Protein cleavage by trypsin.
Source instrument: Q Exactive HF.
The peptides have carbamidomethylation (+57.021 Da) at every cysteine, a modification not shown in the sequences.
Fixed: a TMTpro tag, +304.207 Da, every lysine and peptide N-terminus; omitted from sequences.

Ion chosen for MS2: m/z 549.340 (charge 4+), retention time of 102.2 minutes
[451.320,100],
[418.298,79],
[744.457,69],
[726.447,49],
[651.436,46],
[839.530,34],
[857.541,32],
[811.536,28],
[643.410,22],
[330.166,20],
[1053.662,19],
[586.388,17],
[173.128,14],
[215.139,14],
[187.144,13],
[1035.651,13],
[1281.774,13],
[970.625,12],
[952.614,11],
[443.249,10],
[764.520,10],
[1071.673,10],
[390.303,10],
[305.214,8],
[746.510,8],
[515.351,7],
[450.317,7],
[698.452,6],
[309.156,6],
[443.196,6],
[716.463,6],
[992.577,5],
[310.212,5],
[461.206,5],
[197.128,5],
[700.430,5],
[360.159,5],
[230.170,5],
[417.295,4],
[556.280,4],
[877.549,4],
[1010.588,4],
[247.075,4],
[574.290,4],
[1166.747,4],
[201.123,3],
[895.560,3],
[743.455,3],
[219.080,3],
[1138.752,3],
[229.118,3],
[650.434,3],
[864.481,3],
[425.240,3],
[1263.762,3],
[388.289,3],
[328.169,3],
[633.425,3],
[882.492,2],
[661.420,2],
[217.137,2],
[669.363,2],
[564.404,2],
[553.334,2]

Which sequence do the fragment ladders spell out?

Converting the precursor at m/z 549.340 (4+) to neutral mass gives 2193.331 Da.

y ions: C-terminus first, starting mass water plus a proton (19.018):
y1 451.320: +432.302 = K(+304.21)
y3 651.436: +200.116 = a mass that would fit L/I + S, or T + V
y4 764.520: +113.084 = L/I
y5 895.560: +131.040 = M
y6 1010.588: +115.028 = D
From the last y ion up to MH+: 1183.75 = a gap, left open

The b series is read from the N-terminus and starts from a proton (1.007):
b1 418.298: +417.291 = L/I with the terminal +304.21
b2 515.351: +97.053 = P
b3 586.388: +71.037 = A
b4 643.410: +57.022 = G
b5 744.457: +101.047 = T
b6 857.541: +113.084 = L/I
b7 970.625: +113.084 = L/I
b8 1071.673: +101.048 = T

Between the cleavages of b 1071.673 and y 1010.588, by the precursor mass: 113.08 = L/I

Sequence with mass gaps: LPAGTLLTLDML<200.116>K. L stands for leucine or isoleucine, which have the same mass.

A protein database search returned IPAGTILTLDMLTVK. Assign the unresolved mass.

- TV: calculated 200.116, observed 200.116
The peptide's calculated mass is 2193.330 Da.

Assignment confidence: 99%
Peaks accounted for: 173.13 -> int(TV-CO) | 187.14 -> int(TI-CO) | 197.13 -> int(TI-H2O) | 201.12 -> int(TV) | 215.14 -> int(TI) | 219.08 -> int(DM-CO) | 229.12 -> int(LD) | 247.08 -> int(DM) | 305.21 -> cleaved tag | 330.17 -> int(TLD) | 360.16 -> int(LDM) | 390.30 -> a1 | 418.30 -> b1 | 443.25 -> int(LTLD) | 451.32 -> y1 | 461.21 -> int(TLDM) | 515.35 -> b2 | 553.33 -> y7-H2O++ | 586.39 -> b3 | 633.43 -> y3-H2O | 643.41 -> b4 | 651.44 -> y3 | 716.46 -> a5 | 726.45 -> b5-H2O | 744.46 -> b5 | 746.51 -> y4-H2O | 764.52 -> y4 | 839.53 -> b6-H2O | 857.54 -> b6 | 877.55 -> y5-H2O | 895.56 -> y5 | 952.61 -> b7-H2O | 970.63 -> b7 | 992.58 -> y6-H2O | 1010.59 -> y6 | 1053.66 -> b8-H2O | 1071.67 -> b8 | 1166.75 -> b9-H2O | 1281.77 -> b10-H2O